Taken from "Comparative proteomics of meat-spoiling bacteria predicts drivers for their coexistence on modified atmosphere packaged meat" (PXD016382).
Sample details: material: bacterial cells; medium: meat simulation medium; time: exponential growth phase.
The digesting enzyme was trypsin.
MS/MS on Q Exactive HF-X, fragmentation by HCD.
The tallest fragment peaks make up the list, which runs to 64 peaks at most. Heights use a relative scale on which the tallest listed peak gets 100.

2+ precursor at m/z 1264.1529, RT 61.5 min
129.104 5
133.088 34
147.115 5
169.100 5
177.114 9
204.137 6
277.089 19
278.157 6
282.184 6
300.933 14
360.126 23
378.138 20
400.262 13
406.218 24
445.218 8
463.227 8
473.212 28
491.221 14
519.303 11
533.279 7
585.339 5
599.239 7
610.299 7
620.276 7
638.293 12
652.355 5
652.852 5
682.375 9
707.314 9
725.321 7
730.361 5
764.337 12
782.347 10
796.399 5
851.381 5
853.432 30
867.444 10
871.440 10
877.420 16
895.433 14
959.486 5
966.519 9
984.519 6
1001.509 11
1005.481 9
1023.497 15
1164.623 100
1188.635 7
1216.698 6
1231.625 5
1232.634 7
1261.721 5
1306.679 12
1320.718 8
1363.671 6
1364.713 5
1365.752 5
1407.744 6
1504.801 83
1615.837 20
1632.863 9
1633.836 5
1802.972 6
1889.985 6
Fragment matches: 1164.623 y11, 1504.801 y15, 853.432 y8, 473.212 b4-18, 406.218 y4, 360.126 b3-18, 1615.837 y16-17, 378.138 b3, 277.089 b2, 877.420 b8-18, 1023.497 b9, 491.221 b4, 895.433 b8, 638.293 b5, 764.337 b7-18, 519.303 y5, 867.444 a8, 782.347 b7, 1632.863 y16, 966.519 y9, 682.375 y6, 707.314 b6-18, 1005.481 b9-18, 1320.718 y13, 463.227 a4, 620.276 b5-18, 610.299 a5, 725.321 b6, 1363.671 b13, 1802.972 y18, 1407.744 y14, 1889.985 y19, 278.157 y2, 129.104 y1-18, 652.852 y13-17(2+)+i, 652.355 y13-17(2+), 147.115 y1
Interpretation: M[Oxidation]ETIFSGIQPSGVPTIGNYIGAMK
Assignment confidence: 0.99
Calculated monoisotopic mass: 2526.2498 Da
Explained intensity: 73%
Protein match: Tryptophan--tRNA ligase (trpS, A0AAW8RB29)
Protein positions: 1-24
Species: Carnobacterium divergens
Residues the ladder does not order: M1-E2, G12-V13, P14-T15, G17-N18, G21-A22